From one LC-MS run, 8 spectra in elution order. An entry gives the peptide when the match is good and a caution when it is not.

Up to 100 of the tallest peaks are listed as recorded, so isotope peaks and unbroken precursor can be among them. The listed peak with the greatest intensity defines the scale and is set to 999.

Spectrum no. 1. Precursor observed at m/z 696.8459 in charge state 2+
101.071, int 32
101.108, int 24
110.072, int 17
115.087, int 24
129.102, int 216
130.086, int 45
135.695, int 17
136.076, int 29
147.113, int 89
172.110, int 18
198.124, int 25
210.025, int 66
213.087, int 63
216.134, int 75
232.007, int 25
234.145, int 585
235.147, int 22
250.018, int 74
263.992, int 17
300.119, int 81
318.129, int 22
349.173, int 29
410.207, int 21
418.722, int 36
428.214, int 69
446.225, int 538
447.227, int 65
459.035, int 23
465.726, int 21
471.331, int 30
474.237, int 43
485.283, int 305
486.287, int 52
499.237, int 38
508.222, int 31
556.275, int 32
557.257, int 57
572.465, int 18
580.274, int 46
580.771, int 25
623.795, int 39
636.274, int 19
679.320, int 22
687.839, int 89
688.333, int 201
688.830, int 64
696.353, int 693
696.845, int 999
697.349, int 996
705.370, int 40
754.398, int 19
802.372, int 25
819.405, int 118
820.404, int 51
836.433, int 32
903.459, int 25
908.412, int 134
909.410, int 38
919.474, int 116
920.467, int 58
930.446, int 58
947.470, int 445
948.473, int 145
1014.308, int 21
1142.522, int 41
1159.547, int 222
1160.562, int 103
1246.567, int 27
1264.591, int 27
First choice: R(+14.02)KADGYNQPDSK
Confidence in the match: low
Other candidates: RK(+14.02)ADGYNQPDSK, very low; RKAD(+14.02)GYNQPDSK, very low
Positional isomers that this scan does not fully resolve.
Peak identities for the first candidate: y1 = 147.11; y2 = 234.15; y3 = 349.17; y4 = 446.23; y6 = 688.33; y8 = 908.41; b4 = 485.28; b6 = 705.37; b7 = 819.41; b7(2+) = 410.21; b8 = 947.47; b8(2+) = 474.24; b10 = 1159.55; b10(2+) = 580.27; b11 = 1246.57; b11(2+) = 623.80; y1-18 = 129.10; y1-17 = 130.09; y2-18 = 216.13; y4-18 = 428.21; y5-18 = 556.28; y5-17 = 557.26; b7-17 = 802.37; b8-17 = 930.45; b8-17(2+) = 465.73; b10-17 = 1142.52; a8 = 919.47; parent-18(2+) = 687.84; parent(2+) = 696.85; internal PD = 213.09; internal PDS = 300.12; Imm-Q = 101.07; Imm-K = 101.11; Imm-Y = 136.08; y2 M+1 = 235.15; y4 M+1 = 447.23; b4 M+1 = 486.29; b10(2+) M+1 = 580.77; parent(2+) M+1 = 697.35; b7 M+1 = 820.40; y8 M+1 = 909.41; b8 M+1 = 948.47

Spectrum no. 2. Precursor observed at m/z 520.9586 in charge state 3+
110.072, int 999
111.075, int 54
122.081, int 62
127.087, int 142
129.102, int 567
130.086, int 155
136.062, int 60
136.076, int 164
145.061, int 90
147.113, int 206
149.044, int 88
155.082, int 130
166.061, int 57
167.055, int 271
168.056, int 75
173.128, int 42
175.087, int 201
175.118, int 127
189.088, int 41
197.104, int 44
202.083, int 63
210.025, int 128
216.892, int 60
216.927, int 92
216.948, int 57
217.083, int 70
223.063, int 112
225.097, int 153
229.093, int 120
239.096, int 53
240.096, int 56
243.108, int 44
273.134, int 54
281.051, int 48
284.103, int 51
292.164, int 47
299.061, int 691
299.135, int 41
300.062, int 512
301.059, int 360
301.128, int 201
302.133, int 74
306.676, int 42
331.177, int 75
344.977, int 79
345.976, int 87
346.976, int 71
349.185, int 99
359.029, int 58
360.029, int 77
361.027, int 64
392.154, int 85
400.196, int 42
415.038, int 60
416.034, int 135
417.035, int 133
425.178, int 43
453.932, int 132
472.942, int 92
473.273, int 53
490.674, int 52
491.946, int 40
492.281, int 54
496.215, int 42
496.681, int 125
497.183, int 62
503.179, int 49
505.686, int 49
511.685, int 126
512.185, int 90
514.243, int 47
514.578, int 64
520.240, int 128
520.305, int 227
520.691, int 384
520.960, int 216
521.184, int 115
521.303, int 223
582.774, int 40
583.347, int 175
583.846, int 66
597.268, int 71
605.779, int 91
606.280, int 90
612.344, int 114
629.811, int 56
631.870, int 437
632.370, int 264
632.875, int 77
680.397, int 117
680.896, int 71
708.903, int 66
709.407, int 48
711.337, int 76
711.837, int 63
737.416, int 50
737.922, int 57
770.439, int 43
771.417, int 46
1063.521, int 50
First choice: SGGPPPKR(+14.02)SAPSGPVR
Confidence in the match: very low
Other candidates: SGGPPPK(+14.02)RSAPSGPVR, very low
Positional isomers that this scan does not fully resolve.
Peak identities for the first candidate: y1 = 175.12; y6 = 612.34; y6(2+) = 306.68; y11(2+) = 583.35; y12(2+) = 631.87; y13(2+) = 680.40; y13(3+) = 453.93; y14(2+) = 708.90; y14(3+) = 472.94; y15(2+) = 737.42; y15(3+) = 491.95; b2 = 145.06; b3 = 202.08; b4 = 299.14; parent(3+) = 520.96; y14(3+) M+1 = 473.27; y15(3+) M+1 = 492.28; y11(2+) M+1 = 583.85; y12(2+) M+1 = 632.37; y12(2+) M+2 = 632.88; y13(2+) M+1 = 680.90; y14(2+) M+1 = 709.41; y15(2+) M+1 = 737.92

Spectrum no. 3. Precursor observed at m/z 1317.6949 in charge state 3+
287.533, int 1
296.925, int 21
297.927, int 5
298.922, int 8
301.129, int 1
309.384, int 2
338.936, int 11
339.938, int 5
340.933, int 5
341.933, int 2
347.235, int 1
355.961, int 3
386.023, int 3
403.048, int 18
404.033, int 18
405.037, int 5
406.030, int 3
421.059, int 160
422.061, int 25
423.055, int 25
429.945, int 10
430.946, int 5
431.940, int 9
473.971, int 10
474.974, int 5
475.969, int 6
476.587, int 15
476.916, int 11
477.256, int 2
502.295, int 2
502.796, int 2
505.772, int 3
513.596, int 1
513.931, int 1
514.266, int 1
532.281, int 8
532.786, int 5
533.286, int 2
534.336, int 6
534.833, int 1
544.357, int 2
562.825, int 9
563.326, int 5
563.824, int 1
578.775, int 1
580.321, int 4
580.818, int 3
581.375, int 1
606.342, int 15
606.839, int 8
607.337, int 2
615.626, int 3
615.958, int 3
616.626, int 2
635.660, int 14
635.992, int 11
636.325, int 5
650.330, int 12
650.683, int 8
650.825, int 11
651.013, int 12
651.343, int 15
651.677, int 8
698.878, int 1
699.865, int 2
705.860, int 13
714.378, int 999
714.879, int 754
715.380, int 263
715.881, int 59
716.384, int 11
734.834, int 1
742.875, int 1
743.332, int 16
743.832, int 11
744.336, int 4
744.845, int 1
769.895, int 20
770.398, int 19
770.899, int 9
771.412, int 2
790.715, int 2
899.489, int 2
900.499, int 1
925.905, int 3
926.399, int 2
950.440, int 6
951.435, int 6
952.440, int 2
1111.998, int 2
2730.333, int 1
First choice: RITKSLLEDFHSRPEEAILTVSEQVSQ(+0.98)EIHQSLK with an M+2 precursor
Confidence in the match: very low
Other candidates: RITKSLLEDFHSRPEEAILTVSEQ(+0.98)VSQEIHQSLK with an M+2 precursor, very low; RITKSLLEDFHSRPEEAILTVSEQVSQEIHQ(+0.98)SLK with an M+2 precursor, very low; RITKSLLEDFHSRPEEAILTVSEQVSQEIHQSLK with an M+3 precursor, very low
A deamidated peptide is hard to tell from a heavier isotope of the unmodified one.
Peak identities for the first candidate: y3 = 347.24; b12(2+) = 714.38; b12-17(2+) = 705.86; b12(2+) M+1 = 714.88; b12(2+) M+2 = 715.38; b12(2+) M+3 = 715.88

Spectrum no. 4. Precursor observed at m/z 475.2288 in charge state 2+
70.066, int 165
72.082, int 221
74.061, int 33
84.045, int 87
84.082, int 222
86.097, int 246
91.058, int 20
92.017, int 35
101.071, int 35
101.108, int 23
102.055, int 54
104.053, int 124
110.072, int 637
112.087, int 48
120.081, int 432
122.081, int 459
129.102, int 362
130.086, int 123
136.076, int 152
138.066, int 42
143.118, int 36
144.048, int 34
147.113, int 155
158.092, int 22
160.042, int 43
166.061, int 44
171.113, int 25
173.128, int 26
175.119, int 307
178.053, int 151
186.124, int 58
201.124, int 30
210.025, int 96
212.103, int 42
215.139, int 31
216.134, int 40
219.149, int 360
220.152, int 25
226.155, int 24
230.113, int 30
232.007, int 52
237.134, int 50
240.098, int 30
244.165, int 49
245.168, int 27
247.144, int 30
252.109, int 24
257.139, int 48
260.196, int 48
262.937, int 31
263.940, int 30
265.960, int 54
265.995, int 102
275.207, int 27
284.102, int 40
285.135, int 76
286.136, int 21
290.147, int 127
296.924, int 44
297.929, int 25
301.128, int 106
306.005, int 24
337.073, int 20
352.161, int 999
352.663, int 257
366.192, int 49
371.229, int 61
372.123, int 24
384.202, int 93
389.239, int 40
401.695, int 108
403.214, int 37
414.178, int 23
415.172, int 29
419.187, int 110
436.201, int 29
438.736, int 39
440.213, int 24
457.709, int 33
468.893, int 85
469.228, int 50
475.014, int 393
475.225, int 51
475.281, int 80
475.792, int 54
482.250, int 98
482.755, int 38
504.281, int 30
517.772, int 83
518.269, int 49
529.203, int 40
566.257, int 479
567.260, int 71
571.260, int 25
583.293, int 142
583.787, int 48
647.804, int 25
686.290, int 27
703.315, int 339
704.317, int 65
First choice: FVHFEDR
Confidence in the match: very high
Other candidates: -
PTMs: none
Error: -2.4 ppm
Bonds covered: 6 of 6
Peptide ends: one end was not made by the enzyme
Order not fixed by the main ion series: none
Peak identities: y1 = 175.12; y2 = 290.15; y3 = 419.19; y4 = 566.26; y5 = 703.32; y5(2+) = 352.16; y6(2+) = 401.70; b2 = 247.14; b3 = 384.20; y1-17 = 158.09; y5-17 = 686.29; b3-18 = 366.19; a2 = 219.15; internal VH = 237.13; internal HF-28 = 257.14; internal HF = 285.14; internal HFE = 414.18; internal HFED = 529.20; Imm-V = 72.08; Imm-E-18 = 84.05; Imm-E = 102.06; Imm-H = 110.07; Imm-R-17 = 112.09; Imm-F = 120.08; a2 M+1 = 220.15; internal HF M+1 = 286.14; y5(2+) M+1 = 352.66; y4 M+1 = 567.26; y5 M+1 = 704.32

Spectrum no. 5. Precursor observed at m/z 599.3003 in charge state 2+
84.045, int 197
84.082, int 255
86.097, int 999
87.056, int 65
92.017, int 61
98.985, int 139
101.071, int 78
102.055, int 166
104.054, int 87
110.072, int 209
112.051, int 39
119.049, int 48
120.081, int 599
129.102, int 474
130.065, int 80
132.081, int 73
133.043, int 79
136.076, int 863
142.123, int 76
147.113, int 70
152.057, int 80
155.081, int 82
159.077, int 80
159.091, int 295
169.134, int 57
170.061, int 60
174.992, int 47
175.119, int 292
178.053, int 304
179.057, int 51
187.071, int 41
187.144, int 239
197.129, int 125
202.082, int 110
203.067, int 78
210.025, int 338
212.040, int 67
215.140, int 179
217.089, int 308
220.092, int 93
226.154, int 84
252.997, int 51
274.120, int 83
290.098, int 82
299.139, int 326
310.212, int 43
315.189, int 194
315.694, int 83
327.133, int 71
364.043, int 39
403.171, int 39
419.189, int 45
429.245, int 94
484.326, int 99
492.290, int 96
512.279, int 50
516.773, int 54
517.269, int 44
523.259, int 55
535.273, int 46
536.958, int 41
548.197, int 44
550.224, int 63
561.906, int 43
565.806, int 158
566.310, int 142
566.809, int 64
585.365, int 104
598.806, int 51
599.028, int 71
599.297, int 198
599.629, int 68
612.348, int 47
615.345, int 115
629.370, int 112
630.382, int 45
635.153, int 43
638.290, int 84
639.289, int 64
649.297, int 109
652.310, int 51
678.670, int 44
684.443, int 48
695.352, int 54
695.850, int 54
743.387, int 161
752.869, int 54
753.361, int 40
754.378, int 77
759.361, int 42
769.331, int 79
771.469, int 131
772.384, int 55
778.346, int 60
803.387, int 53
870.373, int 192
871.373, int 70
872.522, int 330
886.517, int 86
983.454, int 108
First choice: ITLTMDYQGR
Confidence in the match: high
Other candidates: -
PTMs: none
Error: +0.1 ppm
Bonds covered: 6 of 9
Peptide ends: one end was not made by the enzyme
Order not fixed by the main ion series: I1-T2, Y7-G9
Peak identities: y1 = 175.12; y4 = 523.26; y5 = 638.29; y6 = 769.33; y7 = 870.37; y8 = 983.45; b2 = 215.14; b2-18 = 197.13; b3-18 = 310.21; a2 = 187.14; parent(2+) = 599.30; Imm-Q-17 = 84.05; Imm-L/I = 86.10; Imm-Q = 101.07; Imm-M = 104.05; Imm-Y = 136.08; y5 M+1 = 639.29; y7 M+1 = 871.37

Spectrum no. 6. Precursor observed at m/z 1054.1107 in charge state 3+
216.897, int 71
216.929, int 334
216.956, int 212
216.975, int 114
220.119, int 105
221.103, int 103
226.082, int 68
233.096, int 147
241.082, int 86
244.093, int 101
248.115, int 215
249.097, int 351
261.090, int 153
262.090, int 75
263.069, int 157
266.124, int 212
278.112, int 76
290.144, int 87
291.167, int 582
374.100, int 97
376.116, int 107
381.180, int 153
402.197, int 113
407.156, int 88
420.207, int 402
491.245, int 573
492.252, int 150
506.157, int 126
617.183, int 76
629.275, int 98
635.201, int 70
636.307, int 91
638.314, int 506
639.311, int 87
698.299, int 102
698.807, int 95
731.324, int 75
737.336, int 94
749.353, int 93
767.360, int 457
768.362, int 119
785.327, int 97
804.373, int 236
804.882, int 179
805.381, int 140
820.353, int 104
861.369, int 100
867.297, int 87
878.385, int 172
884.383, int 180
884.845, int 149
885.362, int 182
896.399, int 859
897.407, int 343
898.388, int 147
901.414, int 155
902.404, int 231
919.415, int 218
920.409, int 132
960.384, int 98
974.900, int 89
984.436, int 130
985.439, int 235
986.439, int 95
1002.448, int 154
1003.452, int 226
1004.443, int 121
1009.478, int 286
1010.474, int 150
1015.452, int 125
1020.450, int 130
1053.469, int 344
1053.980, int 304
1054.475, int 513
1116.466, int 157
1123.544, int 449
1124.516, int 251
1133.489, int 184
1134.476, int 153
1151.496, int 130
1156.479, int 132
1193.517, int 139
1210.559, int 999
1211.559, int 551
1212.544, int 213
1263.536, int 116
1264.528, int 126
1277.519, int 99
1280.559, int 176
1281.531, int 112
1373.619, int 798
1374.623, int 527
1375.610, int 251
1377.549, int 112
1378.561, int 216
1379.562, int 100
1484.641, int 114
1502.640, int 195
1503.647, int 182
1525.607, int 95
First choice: QHPPADSSVTMEDM(+15.99)NEYSNIEEFAEGSK with an M+2 precursor
Confidence in the match: high
Other candidates: QHPPADSSVTMEDM(+15.99)N(+0.98)EYSNIEEFAEGSK with an M+1 precursor, very low
A deamidated peptide is hard to tell from a heavier isotope of the unmodified one.
PTMs: oxidation on M14
Bonds covered: 17 of 27
Order not fixed by the main ion series: Q1-H2, P3-S8, T10-M11, M14-N15, G26-K28
Peak identities for the first candidate: y3 = 291.17; y4 = 420.21; y5 = 491.25; y6 = 638.31; y7 = 767.36; y8 = 896.40; y9 = 1009.48; y10 = 1123.54; y11 = 1210.56; y12 = 1373.62; y13 = 1502.64; b2 = 266.12; b8 = 820.35; b9 = 919.42; b11 = 1151.50; b12 = 1280.56; b13(2+) = 698.30; b17(2+) = 974.90; y4-18 = 402.20; y7-18 = 749.35; y8-18 = 878.39; y11-17 = 1193.52; y13-18 = 1484.64; b2-18 = 248.12; b2-17 = 249.10; b6-17 = 629.28; b9-18 = 901.41; b9-17 = 902.40; b10-18 = 1002.45; b10-17 = 1003.45; b11-18 = 1133.49; b11-17 = 1134.48; b12-17 = 1263.54; b13-18 = 1377.55; b13-17 = 1378.56; b14-17 = 1525.61; b16-17(2+) = 884.85; internal NE-18 = 226.08; internal TM = 233.10; internal NE = 244.09; internal ME = 261.09; internal DM(+15.99) = 263.07; internal MED = 376.12; internal PPAD = 381.18; internal NEY = 407.16; internal EDM(+15.99)N = 506.16; y5 M+1 = 492.25; b13(2+) M+1 = 698.81; y7 M+1 = 768.36; y8 M+1 = 897.41; y9 M+1 = 1010.47; y11 M+1 = 1211.56; y12 M+1 = 1374.62; b13-17 M+1 = 1379.56; y13 M+1 = 1503.65

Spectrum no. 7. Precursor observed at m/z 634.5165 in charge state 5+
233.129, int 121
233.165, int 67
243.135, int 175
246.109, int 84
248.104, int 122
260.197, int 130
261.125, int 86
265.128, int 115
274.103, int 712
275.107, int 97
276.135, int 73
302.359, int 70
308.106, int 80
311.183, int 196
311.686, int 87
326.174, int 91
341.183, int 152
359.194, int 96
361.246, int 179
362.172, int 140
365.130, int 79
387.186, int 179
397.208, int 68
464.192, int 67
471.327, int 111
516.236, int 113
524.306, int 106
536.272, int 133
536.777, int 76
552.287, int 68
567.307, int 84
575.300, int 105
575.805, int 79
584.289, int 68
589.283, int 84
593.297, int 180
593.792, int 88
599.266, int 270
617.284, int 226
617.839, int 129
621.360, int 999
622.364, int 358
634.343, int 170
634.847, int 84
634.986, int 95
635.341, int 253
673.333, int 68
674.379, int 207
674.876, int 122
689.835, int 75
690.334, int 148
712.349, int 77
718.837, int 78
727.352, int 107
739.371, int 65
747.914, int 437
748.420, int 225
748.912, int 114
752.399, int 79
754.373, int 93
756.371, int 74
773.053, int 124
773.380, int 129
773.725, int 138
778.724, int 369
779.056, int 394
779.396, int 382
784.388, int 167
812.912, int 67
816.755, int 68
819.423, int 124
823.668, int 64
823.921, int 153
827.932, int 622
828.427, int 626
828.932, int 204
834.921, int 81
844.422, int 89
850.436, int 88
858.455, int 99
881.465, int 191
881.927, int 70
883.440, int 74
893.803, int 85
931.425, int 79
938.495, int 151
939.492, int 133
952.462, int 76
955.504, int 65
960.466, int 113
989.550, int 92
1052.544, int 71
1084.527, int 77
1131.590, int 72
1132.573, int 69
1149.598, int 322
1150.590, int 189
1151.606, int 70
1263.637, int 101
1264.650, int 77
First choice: none found

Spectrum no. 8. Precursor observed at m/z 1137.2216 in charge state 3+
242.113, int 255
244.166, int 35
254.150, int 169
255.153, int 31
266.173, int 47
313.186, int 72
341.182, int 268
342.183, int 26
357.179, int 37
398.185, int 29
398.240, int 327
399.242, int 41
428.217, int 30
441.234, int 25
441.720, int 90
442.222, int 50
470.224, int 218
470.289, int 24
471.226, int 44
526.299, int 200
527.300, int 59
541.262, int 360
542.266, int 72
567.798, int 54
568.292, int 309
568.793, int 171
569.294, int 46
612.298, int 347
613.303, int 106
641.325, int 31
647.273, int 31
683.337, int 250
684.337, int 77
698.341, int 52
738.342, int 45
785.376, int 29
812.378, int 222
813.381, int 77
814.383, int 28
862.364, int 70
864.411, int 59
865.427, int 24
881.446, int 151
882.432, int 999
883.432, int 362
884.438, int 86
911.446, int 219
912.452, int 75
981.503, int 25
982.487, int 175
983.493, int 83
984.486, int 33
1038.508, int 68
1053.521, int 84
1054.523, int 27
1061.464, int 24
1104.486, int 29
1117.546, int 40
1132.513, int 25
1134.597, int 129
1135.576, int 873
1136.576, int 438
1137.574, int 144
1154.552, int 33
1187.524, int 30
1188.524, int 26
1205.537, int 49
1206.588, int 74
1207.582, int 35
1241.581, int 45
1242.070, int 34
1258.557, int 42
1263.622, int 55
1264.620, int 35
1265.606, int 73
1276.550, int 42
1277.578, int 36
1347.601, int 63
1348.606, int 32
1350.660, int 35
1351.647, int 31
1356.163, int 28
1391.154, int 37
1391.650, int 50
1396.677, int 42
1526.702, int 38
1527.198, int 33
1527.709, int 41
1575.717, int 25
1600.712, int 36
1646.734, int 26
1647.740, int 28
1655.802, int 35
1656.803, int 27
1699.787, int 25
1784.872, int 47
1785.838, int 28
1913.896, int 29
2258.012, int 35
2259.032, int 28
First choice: DPNGPTHSSTLFVRDDGSSMSFYVRPSPAKR with an M+1 precursor
Confidence in the match: very low
Other candidates: YISRFNTDIAPYTTC(+57.02)LIN(+0.98)GIYWEQNTPR with an M+2 precursor, very low; YISRFNTDIAPYTTC(+57.02)LINGIYWEQNTPR with an M+3 precursor, very low
Peak identities for the first candidate: y16 = 1784.87

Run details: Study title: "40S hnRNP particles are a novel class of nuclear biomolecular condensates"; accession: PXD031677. The sample derives from Homo sapiens. Digestion enzyme: trypsin.